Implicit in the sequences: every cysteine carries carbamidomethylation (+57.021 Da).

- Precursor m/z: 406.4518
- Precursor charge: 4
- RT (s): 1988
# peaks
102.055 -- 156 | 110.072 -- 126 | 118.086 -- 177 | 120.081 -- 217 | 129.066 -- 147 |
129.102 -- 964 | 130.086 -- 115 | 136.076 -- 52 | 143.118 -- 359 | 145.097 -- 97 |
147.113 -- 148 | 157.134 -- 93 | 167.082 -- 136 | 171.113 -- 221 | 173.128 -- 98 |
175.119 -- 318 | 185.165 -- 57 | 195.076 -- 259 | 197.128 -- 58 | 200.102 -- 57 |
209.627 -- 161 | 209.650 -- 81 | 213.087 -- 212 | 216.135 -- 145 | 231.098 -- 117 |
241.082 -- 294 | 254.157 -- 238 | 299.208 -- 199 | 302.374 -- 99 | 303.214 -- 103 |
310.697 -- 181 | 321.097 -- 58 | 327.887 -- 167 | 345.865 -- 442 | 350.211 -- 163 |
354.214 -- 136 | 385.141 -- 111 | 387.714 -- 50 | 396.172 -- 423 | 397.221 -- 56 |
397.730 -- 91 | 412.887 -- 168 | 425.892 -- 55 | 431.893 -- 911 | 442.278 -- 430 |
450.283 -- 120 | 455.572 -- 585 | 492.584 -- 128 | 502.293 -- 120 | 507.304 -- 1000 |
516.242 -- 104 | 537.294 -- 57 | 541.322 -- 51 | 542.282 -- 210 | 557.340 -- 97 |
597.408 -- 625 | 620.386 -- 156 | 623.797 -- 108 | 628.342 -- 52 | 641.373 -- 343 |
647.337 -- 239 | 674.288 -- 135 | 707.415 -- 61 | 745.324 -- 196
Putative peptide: EEAGGRDGGSSLGFKR
How sure: high
Modified residues: none; Formula: C66H107N23O25; Calculated monoisotopic mass: 1621.7808 Da; Explained intensity: 38%; Backbone bonds with an ion: 10 of 15; From protein: Insulin receptor (INSR, P06213); Species: Homo sapiens; Precursor neutral mass: 1621.778 Da; Residues the ladder does not order: G5-G9
Matched peaks:
y1 175.119
y2 303.214
y3 450.283
y4 507.304
y4^2 254.157
y5 620.386
y5^2 310.697
y6 707.415
y6^2 354.214
y7^2 397.730
y12^3 412.887
y13^2 647.337
y13^3 431.893
y14^3 455.572
b2-H2O 241.082
a1 102.055
a2 231.098
F immonium 120.081

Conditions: Source organism: Homo sapiens. Conditions of this sample: material: cultured breast cancer cells. The peptides come from proteins digested with trypsin. Precursors were fragmented using HCD.